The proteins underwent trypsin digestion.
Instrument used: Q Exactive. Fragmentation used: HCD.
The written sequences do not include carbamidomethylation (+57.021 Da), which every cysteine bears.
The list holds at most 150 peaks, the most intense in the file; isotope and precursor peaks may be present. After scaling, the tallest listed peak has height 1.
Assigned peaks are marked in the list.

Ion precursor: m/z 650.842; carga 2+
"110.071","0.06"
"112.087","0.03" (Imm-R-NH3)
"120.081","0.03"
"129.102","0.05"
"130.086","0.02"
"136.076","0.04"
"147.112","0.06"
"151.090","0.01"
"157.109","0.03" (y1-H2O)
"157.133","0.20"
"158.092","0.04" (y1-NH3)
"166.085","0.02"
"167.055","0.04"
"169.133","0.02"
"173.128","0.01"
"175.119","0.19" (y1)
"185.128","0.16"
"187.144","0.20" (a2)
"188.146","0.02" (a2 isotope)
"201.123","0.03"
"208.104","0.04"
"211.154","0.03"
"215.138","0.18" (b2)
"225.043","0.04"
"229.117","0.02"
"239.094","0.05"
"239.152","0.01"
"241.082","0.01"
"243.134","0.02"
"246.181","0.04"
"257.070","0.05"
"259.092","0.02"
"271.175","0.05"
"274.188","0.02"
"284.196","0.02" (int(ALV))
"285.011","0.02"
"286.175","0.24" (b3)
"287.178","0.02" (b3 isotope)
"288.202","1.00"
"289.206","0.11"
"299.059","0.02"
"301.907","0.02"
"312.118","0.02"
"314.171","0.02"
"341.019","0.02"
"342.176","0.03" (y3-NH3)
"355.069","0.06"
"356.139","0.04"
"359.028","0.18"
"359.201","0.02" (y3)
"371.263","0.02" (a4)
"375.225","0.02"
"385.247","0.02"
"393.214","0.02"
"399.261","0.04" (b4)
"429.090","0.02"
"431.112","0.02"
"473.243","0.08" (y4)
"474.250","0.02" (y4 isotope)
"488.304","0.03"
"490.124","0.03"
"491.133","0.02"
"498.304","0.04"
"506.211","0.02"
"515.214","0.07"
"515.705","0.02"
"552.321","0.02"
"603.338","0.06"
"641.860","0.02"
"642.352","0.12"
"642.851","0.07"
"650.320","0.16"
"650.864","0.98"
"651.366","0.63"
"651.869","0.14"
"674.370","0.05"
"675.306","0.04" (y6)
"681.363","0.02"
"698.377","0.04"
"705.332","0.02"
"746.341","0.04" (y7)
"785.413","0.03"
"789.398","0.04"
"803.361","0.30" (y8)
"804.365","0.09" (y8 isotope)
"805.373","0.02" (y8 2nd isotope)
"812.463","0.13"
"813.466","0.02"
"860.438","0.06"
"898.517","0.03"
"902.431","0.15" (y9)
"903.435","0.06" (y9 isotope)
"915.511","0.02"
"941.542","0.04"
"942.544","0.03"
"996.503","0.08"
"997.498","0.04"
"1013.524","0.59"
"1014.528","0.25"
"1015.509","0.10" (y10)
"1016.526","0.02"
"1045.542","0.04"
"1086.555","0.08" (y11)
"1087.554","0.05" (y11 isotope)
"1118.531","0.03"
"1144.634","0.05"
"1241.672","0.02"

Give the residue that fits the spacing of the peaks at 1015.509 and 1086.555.
It works out to 71.046, which fits alanine (A) (residue mass 71.037).

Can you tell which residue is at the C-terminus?
Arginine [R].

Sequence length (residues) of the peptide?
Residues: 13.

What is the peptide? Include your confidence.
TIALVGASDNPSR (probable)